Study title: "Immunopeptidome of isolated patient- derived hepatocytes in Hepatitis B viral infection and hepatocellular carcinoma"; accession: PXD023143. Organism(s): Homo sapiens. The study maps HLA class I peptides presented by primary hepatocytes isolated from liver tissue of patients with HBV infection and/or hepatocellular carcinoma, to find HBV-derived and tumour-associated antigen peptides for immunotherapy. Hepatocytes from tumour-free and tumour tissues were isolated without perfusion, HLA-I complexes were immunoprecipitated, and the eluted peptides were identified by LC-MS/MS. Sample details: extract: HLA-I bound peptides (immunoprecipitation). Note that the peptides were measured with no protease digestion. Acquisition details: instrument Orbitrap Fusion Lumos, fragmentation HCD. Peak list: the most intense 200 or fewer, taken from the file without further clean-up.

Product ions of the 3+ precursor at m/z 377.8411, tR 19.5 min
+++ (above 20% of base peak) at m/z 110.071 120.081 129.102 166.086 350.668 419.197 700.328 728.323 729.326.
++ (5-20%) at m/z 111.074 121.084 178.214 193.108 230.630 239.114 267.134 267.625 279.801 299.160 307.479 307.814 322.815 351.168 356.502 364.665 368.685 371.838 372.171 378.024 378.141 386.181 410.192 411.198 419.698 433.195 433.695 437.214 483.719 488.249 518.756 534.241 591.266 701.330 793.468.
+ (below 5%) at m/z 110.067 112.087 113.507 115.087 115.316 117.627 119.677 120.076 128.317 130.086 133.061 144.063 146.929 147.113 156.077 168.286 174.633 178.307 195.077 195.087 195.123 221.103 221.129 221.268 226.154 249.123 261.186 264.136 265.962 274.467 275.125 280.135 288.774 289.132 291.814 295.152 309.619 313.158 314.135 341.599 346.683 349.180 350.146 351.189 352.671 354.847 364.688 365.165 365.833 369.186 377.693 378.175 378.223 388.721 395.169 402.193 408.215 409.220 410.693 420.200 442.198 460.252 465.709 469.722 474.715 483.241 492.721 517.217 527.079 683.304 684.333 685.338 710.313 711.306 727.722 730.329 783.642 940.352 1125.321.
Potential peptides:
1. (-17.03)-QEHRGHHTF (prob. 98%)
Elemental formula: C49H66N18O14; Mass error: +0.8 ppm; Cleavages seen: 5 of 8; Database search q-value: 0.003; Neutral mass: 1130.501 Da; Stretches of unproven order: Q1-R4
Ion assignments:
110.07	imm H
728.32	b6
120.08	imm F
700.33	a6
166.09	y1
729.33	b6+i
364.67	b6²⁺
371.84	p-H2O³⁺
267.13	y2
433.20	b7²⁺
488.25	int HRGH
701.33	a6+i
267.63	b4²⁺
368.69	y6-H2O²⁺
591.27	b5
433.70	b7²⁺+i
372.17	p-H2O³⁺+i
239.11	int HT
534.24	b4
111.07	imm H+i
437.21	y7-H2O²⁺
386.18	y3-H2O
483.72	b8²⁺
121.08	imm F+i
112.09	imm R-NH3
350.15	a3
351.19	int HRG
249.12	y2-H2O
474.72	b8-H2O²⁺
730.33	b6+2i
517.22	b4-NH3
365.17	b6²⁺+i
275.13	int HH
221.10	int HT-H2O
369.19	y6-H2O²⁺+i
195.09	int GH
710.31	b6-H2O